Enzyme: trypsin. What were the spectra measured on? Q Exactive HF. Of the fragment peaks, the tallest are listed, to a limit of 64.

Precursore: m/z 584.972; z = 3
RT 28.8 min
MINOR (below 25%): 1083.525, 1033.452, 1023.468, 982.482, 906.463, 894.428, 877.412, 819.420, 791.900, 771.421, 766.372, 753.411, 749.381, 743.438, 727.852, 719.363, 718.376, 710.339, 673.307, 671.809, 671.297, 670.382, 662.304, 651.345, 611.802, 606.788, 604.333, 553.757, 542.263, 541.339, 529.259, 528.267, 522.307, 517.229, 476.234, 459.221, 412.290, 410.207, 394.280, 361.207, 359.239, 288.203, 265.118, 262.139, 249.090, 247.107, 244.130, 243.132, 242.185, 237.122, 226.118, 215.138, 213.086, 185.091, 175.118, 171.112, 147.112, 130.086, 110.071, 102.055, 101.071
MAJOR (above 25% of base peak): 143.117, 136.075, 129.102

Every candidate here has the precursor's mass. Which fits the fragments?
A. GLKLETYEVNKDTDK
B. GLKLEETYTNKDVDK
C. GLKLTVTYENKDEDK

The answer is B, GLKLEETYTNKDVDK.

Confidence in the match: 99%
Assignments:
ion	m/z
Imm-E	102.06
y1-18	129.10
y1-17	130.09
Imm-Y	136.08
a2	143.12
y1	147.11
b2	171.11
internal LE-28	215.14
internal TY-28	237.12
internal LK	242.19
internal LE	243.13
y2-18	244.13
internal TY-18	247.11
y2	262.14
internal TY	265.12
y3	361.21
b4-18	394.28
y7^2	410.21
b4	412.29
internal TNKD	459.22
y4	476.23
y13^3	528.27
b5	541.34
y9^2	542.26
y5	604.33
y10^2	606.79
y11-18^2	662.30
b6	670.38
y6	718.38
y12^2	727.85
b7-18	753.41
b7	771.42
y13^2	791.90
y7	819.42
y8	982.48
y9	1083.53
Probable co-eluting peptide: M[+15.9949]EQDEYALR, 2+, precursor 585.76. Ions: y1 175.12, y2 288.20, y3 359.24, y5 651.35, y6 766.37, y7 894.43, y8 1023.47